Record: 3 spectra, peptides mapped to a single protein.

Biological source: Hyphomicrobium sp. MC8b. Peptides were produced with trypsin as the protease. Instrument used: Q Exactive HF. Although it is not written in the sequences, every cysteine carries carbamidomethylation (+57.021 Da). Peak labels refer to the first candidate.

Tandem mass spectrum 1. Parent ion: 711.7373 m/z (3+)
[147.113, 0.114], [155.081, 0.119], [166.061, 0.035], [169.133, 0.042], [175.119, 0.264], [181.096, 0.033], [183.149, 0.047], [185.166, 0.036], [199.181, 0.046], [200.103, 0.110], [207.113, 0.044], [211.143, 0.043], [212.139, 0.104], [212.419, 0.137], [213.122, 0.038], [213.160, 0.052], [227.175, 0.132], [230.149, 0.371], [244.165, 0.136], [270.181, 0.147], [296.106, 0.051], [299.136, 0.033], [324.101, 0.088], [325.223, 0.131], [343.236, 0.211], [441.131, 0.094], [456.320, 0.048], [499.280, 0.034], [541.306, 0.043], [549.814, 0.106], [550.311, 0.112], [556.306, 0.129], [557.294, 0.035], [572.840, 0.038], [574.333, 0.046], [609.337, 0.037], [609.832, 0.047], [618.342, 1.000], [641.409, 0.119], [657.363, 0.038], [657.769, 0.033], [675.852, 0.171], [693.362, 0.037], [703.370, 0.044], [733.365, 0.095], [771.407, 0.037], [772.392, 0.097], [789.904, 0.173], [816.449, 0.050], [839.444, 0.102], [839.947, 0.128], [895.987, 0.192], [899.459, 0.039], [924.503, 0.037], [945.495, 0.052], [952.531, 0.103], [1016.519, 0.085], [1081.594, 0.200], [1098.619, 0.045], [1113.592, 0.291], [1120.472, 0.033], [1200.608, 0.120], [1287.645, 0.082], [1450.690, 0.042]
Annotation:
- y1, 175.119
- int PI-CO, 183.149
- int LV-CO, 185.166
- int IL-CO, 199.181
- int PI, 211.143
- b2-H2O, 212.139
- b2-NH3, 213.122
- int LV, 213.160
- int IL, 227.175
- b2, 230.149
- b3-H2O, 325.223
- b3, 343.236
- b4, 456.320
- y9-NH3++, 541.306
- y9++, 549.814
- y9++ M+1, 550.311
- y10-NH3++, 609.832
- y10++, 618.342
- y11++, 675.852
- y12++, 733.365
- y6-NH3, 772.392
- y13++, 789.904
- y14++, 839.444
- y14++ M+1, 839.947
- y15++, 895.987
- y16++, 952.531
- y9-NH3, 1081.594
- y9, 1098.619
Assignment: TKILVIDDHPIVLQGCRR (0.99)

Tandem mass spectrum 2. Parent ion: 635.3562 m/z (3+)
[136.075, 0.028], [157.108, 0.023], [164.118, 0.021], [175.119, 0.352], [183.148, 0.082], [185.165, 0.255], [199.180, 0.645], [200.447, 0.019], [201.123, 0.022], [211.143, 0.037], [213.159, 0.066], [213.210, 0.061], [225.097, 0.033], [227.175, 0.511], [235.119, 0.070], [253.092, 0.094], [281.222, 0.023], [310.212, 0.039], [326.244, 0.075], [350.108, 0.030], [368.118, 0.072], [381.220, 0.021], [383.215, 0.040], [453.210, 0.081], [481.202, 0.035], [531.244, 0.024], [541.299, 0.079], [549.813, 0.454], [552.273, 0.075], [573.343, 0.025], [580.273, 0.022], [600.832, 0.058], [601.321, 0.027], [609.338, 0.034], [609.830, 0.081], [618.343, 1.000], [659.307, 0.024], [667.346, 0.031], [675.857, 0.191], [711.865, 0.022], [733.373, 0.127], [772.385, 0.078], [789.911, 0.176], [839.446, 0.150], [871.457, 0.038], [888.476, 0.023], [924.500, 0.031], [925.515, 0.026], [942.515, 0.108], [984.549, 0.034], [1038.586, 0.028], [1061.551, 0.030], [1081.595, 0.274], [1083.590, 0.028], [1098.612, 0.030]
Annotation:
- y1-H2O, 157.108
- y1, 175.119
- int PI-CO, 183.148
- int LV-CO, 185.165
- a2, 199.180
- int PI, 211.143
- int LV, 213.159
- int DH-CO, 225.097
- b2, 227.175
- int HP, 235.119
- int DH, 253.092
- int PIV, 310.212
- b3, 326.244
- int DDH, 368.118
- int IDDH, 481.202
- y4-NH3, 531.244
- y9-NH3++, 541.299
- y9++, 549.813
- y10-NH3++, 609.830
- y10++, 618.343
- y5-NH3, 659.307
- y11-NH3++, 667.346
- y11++, 675.857
- y12++, 733.373
- y6-NH3, 772.385
- y13++, 789.911
- y14++, 839.446
- y7-NH3, 871.457
- y7, 888.476
- y8-NH3, 984.549
- y9-NH3, 1081.595
- y9, 1098.612
Assignment: ILVIDDHPIVLQGCRR (0.99)

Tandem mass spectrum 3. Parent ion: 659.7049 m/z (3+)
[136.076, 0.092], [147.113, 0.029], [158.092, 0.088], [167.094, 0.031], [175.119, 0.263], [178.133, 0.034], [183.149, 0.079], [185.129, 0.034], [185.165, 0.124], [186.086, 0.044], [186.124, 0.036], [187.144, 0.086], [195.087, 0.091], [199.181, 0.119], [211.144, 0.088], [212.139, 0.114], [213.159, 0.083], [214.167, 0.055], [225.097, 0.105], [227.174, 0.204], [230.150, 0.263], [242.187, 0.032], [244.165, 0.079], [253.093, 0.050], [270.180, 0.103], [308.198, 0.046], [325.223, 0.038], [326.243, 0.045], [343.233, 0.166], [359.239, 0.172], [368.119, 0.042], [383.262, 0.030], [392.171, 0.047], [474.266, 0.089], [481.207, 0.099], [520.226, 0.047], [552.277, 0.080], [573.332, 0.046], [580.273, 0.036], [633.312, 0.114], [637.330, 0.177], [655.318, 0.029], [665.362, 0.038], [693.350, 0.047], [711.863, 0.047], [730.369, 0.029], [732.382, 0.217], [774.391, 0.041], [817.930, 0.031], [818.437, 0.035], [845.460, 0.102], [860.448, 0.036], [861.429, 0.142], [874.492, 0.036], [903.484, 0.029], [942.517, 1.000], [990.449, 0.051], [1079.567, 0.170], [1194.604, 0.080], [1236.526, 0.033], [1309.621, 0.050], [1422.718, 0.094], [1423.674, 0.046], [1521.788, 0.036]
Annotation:
- y1-NH3, 158.092
- y1, 175.119
- int PI-CO, 183.149
- int LV-CO, 185.165
- int QG, 186.086
- int IL-CO, 199.181
- int PI, 211.144
- b2-H2O, 212.139
- int LV, 213.159
- int DH-CO, 225.097
- int IL, 227.174
- b2, 230.150
- int KI, 242.187
- int DH, 253.093
- b3-H2O, 325.223
- int ILV, 326.243
- b3, 343.233
- int DDH, 368.119
- y3, 392.171
- int IDDH, 481.207
- y4, 520.226
- y5, 633.312
- y11++, 655.318
- y12++, 711.863
- y6, 732.382
- y14++, 817.930
- y14++ M+1, 818.437
- y7, 845.460
- y15++, 874.492
- y8, 942.517
- y9, 1079.567
- y10, 1194.604
- y11, 1309.621
- y12, 1422.718
- y13, 1521.788
Assignment: TKILVIDDHPIVLQGCR (0.99)

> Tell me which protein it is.
DNA-binding response regulator, NarL/FixJ family, contains REC and HTH domains (SAMN04488557_2190, A0A1I7NHB8, Hyphomicrobium facile).

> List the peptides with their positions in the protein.
TKILVIDDHPIVLQGCR (2-18), TKILVIDDHPIVLQGCRR (2-19), ILVIDDHPIVLQGCRR (4-19).

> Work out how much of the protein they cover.
Of 229 residues, they cover 18 (8%).